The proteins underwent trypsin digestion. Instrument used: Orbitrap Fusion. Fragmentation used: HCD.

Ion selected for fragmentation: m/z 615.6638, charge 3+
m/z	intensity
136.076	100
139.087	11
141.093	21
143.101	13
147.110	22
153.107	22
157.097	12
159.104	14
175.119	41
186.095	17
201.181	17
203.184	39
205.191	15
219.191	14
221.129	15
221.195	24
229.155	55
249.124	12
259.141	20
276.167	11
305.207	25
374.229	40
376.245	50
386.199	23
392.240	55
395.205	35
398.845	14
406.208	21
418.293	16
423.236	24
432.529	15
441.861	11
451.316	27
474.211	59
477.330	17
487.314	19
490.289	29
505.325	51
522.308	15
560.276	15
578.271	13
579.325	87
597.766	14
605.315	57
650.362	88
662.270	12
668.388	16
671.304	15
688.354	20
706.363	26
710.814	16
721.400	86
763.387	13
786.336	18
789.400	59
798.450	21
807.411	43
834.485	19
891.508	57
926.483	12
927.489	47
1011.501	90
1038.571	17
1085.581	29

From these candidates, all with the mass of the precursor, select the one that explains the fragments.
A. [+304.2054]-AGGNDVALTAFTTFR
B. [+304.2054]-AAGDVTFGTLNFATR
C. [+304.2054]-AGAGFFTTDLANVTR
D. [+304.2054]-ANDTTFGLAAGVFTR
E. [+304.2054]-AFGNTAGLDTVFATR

Pick D, [+304.2054]-ANDTTFGLAAGVFTR.

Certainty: 99%
Peak labels:
157.097: internal-GV
175.119: y1+
221.129: internal-TF-CO
249.124: internal-TF
259.141: y2-NH3+
276.167: y2+
376.245: b1+
406.208: y3-NH3+
423.236: y3+
490.289: b2+
522.308: y4+
579.325: y5+
605.315: b3+
650.362: y6+
688.354: b4-H2O+
706.363: b4+
721.400: y7+
789.400: b5-H2O+
807.411: b5+
834.485: y8+
891.508: y9+
1011.501: b7+
1038.571: y10+